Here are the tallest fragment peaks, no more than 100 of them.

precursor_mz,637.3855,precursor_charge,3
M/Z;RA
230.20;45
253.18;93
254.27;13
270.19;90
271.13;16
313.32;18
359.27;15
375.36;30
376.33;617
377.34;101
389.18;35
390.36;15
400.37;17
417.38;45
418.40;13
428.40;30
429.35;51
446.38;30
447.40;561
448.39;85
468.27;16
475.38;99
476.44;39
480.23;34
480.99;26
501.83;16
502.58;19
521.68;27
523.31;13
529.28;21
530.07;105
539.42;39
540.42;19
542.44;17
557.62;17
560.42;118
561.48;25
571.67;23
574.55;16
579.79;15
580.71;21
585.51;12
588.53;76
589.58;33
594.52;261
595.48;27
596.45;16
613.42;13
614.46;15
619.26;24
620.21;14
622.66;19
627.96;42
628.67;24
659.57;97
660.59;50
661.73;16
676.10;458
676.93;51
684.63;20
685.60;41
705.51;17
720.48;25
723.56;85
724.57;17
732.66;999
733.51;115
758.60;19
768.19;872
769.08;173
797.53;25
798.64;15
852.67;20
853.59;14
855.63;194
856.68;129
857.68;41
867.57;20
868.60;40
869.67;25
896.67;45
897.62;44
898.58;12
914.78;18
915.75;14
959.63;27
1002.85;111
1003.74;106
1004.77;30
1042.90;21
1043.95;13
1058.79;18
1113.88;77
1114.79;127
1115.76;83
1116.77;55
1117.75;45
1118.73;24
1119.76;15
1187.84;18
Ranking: {"[+229.1629]-TIIYPAAVEYLAK[+229.1629]": 0.99}
PTMs: a TMT 6/10/11-plex tag on the N-terminus and a TMT 6/10/11-plex tag on K13
Elemental formula: C86[13C]8H150N16[15N]2O23
Monoisotopic mass: 1909.1330 Da
Precursor error: +0.9 ppm
Precursor neutral mass: 1909.135 Da
Residues whose order the peaks leave open: T1-Y4, P5-A7
Peak assignments: 376.33 -> y1 | 377.34 -> y1 13C | 429.35 -> y2-H2O | 447.40 -> y2 | 448.39 -> y2 13C | 530.07 -> b8 2+ | 539.42 -> b3-H2O | 540.42 -> b3-H2O 13C | 560.42 -> y3 | 561.48 -> y3 13C | 594.52 -> b9 2+ | 676.10 -> b10 2+ | 720.48 -> b4 | 723.56 -> y4 | 724.57 -> y4 13C | 732.66 -> b11 2+ | 768.19 -> b12 2+ | 959.63 -> b7

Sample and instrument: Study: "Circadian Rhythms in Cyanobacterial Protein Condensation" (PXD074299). The sample is from Synechococcus elongatus PCC 7942 = FACHB-805. Pellet and supernatant proteins chloroform-methanol extracted, trypsin digested, TMT labelled and fractionated; nano C18 Reprosil column, 180 min ACN gradient, Orbitrap Fusion Lumos DDA top20 HCD. Recorded for this sample: strain: PCC 7942; time: dusk; extract: insoluble pellet fraction. The peptides come from proteins digested with trypsin. The peptide ions were fragmented by CID; the mass spectrometer was Orbitrap Fusion Lumos. Fragment masses are of low resolution, good to about 0.5 m/z.